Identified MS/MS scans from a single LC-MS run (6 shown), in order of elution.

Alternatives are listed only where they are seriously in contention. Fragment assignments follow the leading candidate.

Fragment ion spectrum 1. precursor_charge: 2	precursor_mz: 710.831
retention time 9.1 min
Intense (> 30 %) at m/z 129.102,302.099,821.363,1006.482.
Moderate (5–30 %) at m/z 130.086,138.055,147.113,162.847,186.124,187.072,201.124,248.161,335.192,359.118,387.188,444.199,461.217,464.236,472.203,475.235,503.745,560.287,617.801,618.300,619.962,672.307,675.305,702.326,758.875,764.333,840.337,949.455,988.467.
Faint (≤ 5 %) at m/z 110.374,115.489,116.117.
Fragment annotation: 147.113 is y1 +K; 248.161 is y2 +T; 335.192 is y3 +S; 464.236 is y4 +E; 764.333 is y7 +GNE; 821.363 is y8 +G; 949.455 is y9 +K; 475.235 is y9^2; 1006.482 is y10 +G; 503.745 is y10^2; 560.287 is y11^2 +L; 617.801 is y12^2 +D; 675.305 is y13^2 +D; 187.072 is b2 +AD; 302.099 is b3 +D; 472.203 is b5 +LG; 129.102 is y1-H2O; 130.086 is y1-NH3; 988.467 is y10-H2O; 702.326 is prec-NH3^2; 186.124 is internal GK; 618.300 is y12^2 iso1
Peptide: ADDLGKGGNEESTK (0.99)
Theoretical neutral mass: 1419.6478 Da; From protein: Superoxide dismutase [Cu-Zn] (SOD1, P00441)

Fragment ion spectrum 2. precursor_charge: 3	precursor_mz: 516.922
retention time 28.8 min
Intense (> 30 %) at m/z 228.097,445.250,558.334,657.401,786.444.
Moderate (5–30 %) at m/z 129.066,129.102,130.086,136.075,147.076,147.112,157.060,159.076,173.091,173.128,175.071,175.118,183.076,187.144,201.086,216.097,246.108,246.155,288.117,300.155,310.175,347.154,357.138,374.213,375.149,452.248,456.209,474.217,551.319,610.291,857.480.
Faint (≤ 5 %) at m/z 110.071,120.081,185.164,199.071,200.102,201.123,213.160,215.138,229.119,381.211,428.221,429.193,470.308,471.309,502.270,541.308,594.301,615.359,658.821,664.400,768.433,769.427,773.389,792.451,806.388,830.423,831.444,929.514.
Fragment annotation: 147.112 is y1 +K; 310.175 is y2 +Y; 381.211 is y3 +A; 452.248 is y4 +A; 551.319 is y5 +V; 664.400 is y6 +L; 792.451 is y7 +Q; 929.514 is y8 +H; 216.097 is b2 +TN; 129.102 is y1-H2O; 130.086 is y1-NH3; 147.076 is y2-NH3^2; 594.301 is y10-NH3^2; 658.821 is y11-NH3^2; 199.071 is b2-NH3; 110.071 is imm(H); 136.075 is imm(Y)
Peptide: TNEQM[Oxidation]HQLVAAYK (0.90)
Theoretical neutral mass: 1547.7402 Da; From protein: Annexin A6 (ANXA6, P08133)
Apparently also in the isolation window: SSAEVIAQAR (2+), giving 175.071 is b2; 175.118 is y1; 246.108 is b3; 246.155 is y2; 374.213 is y3; 375.149 is b4; 445.250 is y4; 474.217 is b5; 558.334 is y5; 657.401 is y6; 786.444 is y7; 857.480 is y8

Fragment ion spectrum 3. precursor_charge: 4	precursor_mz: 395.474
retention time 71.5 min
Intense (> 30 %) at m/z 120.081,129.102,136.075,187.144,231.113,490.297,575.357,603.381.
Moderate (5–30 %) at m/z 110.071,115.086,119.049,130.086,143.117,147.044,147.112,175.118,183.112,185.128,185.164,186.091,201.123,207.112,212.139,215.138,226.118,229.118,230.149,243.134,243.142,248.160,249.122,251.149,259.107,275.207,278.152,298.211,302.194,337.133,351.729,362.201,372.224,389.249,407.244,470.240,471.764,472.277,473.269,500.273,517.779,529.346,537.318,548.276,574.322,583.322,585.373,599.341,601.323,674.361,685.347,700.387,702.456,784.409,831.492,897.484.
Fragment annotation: 147.112 is y1 +K; 275.207 is y2 +K; 389.249 is y3 +N; 490.297 is y4 +T; 603.381 is y5 +L; 302.194 is y5^2; 702.456 is y6 +V; 351.729 is y6^2; 831.492 is y7 +E; 537.318 is y9^2 +LE; 129.102 is y1-H2O; 130.086 is y1-NH3; 372.224 is y3-NH3; 473.269 is y4-NH3; 585.373 is y5-H2O; 407.244 is y7-H2O^2; 471.764 is y8-H2O^2; 259.107 is b2-H2O; 249.122 is a2; 472.277 is internal TKLE; 500.273 is internal KLEE; 120.081 is imm(F)
Peptide: EFTKLEEVLTNKK (0.99)
Theoretical neutral mass: 1577.8665 Da; From protein: Glutathione S-transferase omega-1 (GSTO1, P78417)

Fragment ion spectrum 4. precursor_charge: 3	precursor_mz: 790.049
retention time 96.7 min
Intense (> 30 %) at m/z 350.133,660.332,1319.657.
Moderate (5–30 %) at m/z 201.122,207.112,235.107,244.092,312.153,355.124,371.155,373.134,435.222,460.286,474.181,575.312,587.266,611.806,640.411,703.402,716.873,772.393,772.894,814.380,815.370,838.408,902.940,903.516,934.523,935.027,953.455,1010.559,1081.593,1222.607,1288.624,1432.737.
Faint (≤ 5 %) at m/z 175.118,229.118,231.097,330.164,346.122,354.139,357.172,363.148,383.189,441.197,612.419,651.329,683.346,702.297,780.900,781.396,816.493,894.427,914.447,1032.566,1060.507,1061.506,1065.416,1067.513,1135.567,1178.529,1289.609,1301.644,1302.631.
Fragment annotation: 175.118 is y1 +R; 460.286 is y4 +TIA; 575.312 is y5 +D; 703.402 is y6 +K; 816.493 is y7 +L; 903.516 is y8 +S; 1032.566 is y9 +E; 1135.567 is y10 +C; 1222.607 is y11 +S; 611.806 is y11^2; 1319.657 is y12 +P; 660.332 is y12^2; 1432.737 is y13 +L; 716.873 is y13^2; 780.900 is y14^2 +Q; 838.408 is y15^2 +D; 902.940 is y16^2 +E; 953.455 is y17^2 +T; 1067.513 is y19^2 +DL; 235.107 is b2 +YA; 350.133 is b3 +D; 1301.644 is y12-H2O; 1302.631 is y12-NH3; 651.329 is y12-H2O^2; 772.393 is y14-NH3^2; 894.427 is y16-NH3^2; 207.112 is a2; 201.122 is internal SL; 229.118 is internal DL; 231.097 is internal TE; 244.092 is internal DQ; 312.153 is internal DLT-H2O; 330.164 is internal DLT; 346.122 is internal TED; 355.124 is internal EDQ-H2O; 357.172 is internal DQL; 373.134 is internal EDQ; 474.181 is internal TEDQ; 772.894 is y14-NH3^2 iso1; 781.396 is y14^2 iso1
Peptide: YADLTEDQLPSCESLKDTIAR (0.99)
Theoretical neutral mass: 2367.1264 Da; From protein: Phosphoglycerate mutase 1 (PGAM1, P18669)

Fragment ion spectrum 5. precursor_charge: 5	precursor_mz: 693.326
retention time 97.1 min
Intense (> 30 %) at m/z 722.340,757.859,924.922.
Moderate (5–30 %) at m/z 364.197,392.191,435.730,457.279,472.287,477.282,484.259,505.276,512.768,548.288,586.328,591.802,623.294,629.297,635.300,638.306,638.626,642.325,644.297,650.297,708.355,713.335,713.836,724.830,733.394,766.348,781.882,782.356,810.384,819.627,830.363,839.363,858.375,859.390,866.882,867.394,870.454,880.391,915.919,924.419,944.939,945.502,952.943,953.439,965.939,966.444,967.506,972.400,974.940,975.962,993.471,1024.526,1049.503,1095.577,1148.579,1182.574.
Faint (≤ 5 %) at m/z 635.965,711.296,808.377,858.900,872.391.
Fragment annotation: 472.287 is y4; 586.328 is y5 +N; 733.394 is y6 +F; 870.454 is y7 +H; 435.730 is y7^2; 967.506 is y8 +P; 484.259 is y8^2; 1024.526 is y9 +G; 512.768 is y9^2; 1095.577 is y10 +A; 548.288 is y10^2; 591.802 is y11^2 +S; 642.325 is y12^2 +T; 722.340 is y14^2 +GC; 757.859 is y15^2 +A; 808.377 is y16^2 +T; 708.355 is b7; 1049.503 is b10 +GFH; 1148.579 is b11 +V; 867.394 is b16^2; 924.419 is b17^2 +N; 974.940 is b18^2 +T; 650.297 is b18^3; 713.335 is y14-H2O^2; 915.919 is b17-NH3^2; 965.939 is b18-H2O^2; 966.444 is b18-NH3^2; 713.836 is y14-H2O^2 iso1; 924.922 is b17^2 iso1
Peptide: GLTEGLHGFHVHEFGDNTAGCTSAGPHFNPLSR (0.99)
Theoretical neutral mass: 3461.5960 Da; From protein: Superoxide dismutase [Cu-Zn] (SOD1, P00441)

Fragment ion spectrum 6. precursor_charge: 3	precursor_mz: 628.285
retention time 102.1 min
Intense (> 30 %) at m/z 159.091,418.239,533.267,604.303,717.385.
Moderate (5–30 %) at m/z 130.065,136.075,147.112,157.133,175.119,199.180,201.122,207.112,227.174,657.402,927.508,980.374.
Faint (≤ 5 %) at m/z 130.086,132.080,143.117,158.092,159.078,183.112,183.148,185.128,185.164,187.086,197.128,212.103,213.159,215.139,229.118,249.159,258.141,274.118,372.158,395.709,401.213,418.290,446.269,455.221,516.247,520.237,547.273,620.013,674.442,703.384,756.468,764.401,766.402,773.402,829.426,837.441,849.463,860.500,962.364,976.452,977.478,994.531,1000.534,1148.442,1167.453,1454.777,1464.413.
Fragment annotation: 175.119 is y1 +R; 418.239 is y4 +GSV; 533.267 is y5 +D; 604.303 is y6 +A; 717.385 is y7 +L; 520.237 is b5; 980.374 is b10; 158.092 is y1-NH3; 401.213 is y4-NH3; 274.118 is b3-H2O; 962.364 is b10-H2O; 1148.442 is b11-H2O; 207.112 is a2; 157.133 is internal LA-CO; 185.128 is internal LA; 201.122 is internal LD-CO; 229.118 is internal LD; 159.091 is imm(W)
Peptide: FSGLDQCDGGWLADGSVR (0.90)
Theoretical neutral mass: 1881.8316 Da; From protein: Hyaluronan and proteoglycan link protein 2 (HAPLN2, Q9GZV7)

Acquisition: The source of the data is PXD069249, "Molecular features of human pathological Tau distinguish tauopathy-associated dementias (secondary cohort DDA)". Sample source (organism): Homo sapiens. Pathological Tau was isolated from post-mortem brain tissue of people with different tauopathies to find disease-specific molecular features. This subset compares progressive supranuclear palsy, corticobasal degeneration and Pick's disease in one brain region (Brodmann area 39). Peptides were generated by digestion with trypsin. Fragmentation was carried out by HCD, with Q Exactive HF as the instrument.